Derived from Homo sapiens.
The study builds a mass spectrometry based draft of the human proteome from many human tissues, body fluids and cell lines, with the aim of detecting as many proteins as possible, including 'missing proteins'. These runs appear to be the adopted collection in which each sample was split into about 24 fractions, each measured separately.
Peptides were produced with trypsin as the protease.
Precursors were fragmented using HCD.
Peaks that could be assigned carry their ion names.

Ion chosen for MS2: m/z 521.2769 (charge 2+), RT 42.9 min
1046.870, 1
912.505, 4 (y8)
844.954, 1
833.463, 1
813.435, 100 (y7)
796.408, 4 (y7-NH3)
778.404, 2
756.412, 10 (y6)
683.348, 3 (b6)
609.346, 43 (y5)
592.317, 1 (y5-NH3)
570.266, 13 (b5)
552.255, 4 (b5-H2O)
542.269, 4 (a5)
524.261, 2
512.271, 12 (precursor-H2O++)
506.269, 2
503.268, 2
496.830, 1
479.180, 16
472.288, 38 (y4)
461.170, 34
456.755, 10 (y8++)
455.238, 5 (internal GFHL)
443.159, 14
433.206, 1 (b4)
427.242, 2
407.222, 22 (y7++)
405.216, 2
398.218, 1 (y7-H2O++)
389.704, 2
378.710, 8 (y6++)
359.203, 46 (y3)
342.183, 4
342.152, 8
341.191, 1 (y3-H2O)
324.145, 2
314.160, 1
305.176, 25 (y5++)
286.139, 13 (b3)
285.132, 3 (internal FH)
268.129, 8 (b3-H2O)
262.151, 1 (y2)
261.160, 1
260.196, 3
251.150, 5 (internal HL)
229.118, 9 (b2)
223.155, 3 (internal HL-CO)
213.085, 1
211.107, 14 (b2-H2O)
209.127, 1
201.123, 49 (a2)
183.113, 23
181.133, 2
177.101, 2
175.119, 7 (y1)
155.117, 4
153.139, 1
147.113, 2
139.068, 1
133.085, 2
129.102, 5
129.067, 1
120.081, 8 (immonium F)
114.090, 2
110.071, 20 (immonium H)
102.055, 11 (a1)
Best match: (+42.01)-SVGFHLPSR
Conf.: secure, 99%
Mods: acetylation on the N-terminus
Intensity explained: 78%
Cleavages seen: 8 of 8
Source protein: Apolipoprotein B-100 (APOB, P04114)
Location: 1325-1333
Protein's organism: Homo sapiens
Neutral mass: 1040.539 Da
Order not shown by the fragments: none